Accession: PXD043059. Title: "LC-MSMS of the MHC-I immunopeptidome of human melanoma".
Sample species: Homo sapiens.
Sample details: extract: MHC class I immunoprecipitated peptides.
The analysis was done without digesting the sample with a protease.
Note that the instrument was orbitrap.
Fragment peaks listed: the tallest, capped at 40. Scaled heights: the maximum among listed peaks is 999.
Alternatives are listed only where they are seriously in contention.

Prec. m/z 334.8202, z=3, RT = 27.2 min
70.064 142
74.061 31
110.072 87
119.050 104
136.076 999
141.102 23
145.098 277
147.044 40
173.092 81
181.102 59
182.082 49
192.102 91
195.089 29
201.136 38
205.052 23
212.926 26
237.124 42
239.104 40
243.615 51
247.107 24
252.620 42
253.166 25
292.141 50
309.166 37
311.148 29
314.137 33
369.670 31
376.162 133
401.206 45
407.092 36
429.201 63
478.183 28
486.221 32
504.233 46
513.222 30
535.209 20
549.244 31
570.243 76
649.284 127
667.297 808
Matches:
  YTAPGHHGY (prob. 99%)
Chemical formula: C46H59N13O13; Calculated mass: 1001.4355 Da; Error: +3.2 ppm; Bonds covered: 7 of 8; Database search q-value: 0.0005; Protein match: Histone acetyltransferase KAT6B (KAT6B, Q8WYB5); Organism: Homo sapiens; Observed mass: 1001.439 Da; Order taken from the database: Y1-T2
Annotation:
m/z 182.082: y1
m/z 239.104: y2
m/z 376.162: y3
m/z 513.222: y4
m/z 570.243: y5
m/z 667.297: y6
m/z 369.670: y7++
m/z 247.107: b2-H2O
m/z 237.124: a2
m/z 145.098: int. TA-CO
m/z 173.092: int. TA
m/z 195.089: int. GH
m/z 292.141: int. PGH
m/z 429.201: int. PGHH
m/z 486.221: int. PGHHG
m/z 70.064: imm(P)
m/z 74.061: imm(T)
m/z 110.072: imm(H)
m/z 136.076: imm(Y)